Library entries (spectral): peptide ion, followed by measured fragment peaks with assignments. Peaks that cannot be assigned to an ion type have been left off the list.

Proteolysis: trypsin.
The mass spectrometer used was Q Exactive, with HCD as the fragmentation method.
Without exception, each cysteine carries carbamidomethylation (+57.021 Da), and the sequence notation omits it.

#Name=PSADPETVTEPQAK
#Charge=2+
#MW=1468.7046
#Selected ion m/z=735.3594
102.055; 12.8 = imm E / 129.103; 5.4 = y1-H2O / 147.113; 6.8 = y1 / 157.097; 18.8 = a2 / 167.082; 11.0 = b2-H2O
185.092; 30.5 = b2 / 200.139; 3.9 = y2-H2O / 226.119; 5.7 = internal-PQ / 227.102; 4.8 = internal-PE / 238.119; 12.9 = b3-H2O
256.129; 14.0 = b3 / 274.104; 4.6 = internal-SAD / 371.157; 100.0 = b4 / 443.262; 58.1 = y4 / 550.286; 11.5 = y10++
554.300; 6.6 = y5-H2O / 572.308; 5.5 = y5 / 597.254; 5.4 = b6 / 673.353; 22.2 = y6 / 726.349; 4.6 = precursor-H2O++
772.418; 6.9 = y7 / 873.464; 17.2 = y8 / 1002.509; 6.0 = y9 / 1099.562; 96.0 = y10 / 1214.589; 12.2 = y11
1372.663; 5.2 = y13
Certainty: 99%

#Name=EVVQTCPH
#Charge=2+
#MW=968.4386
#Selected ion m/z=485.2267
101.071; 17.7 = imm Q / 102.055; 23.1 = a1 / 110.072; 23.6 = imm H / 156.077; 35.6 = y1 / 201.124; 100.0 = a2
211.108; 20.7 = b2-H2O / 228.134; 22.9 = internal-VQ / 229.118; 41.8 = b2 / 235.120; 28.5 = y2-H2O / 253.130; 97.9 = y2
310.176; 10.4 = b3-H2O / 312.632; 15.8 = y5-H2O++ / 413.161; 13.8 = y3 / 514.209; 46.7 = y4 / 624.253; 17.7 = y5-H2O
625.242; 55.7 = y5-NH3 / 642.264; 20.1 = y5 / 741.336; 35.0 = y6
Certainty: 99%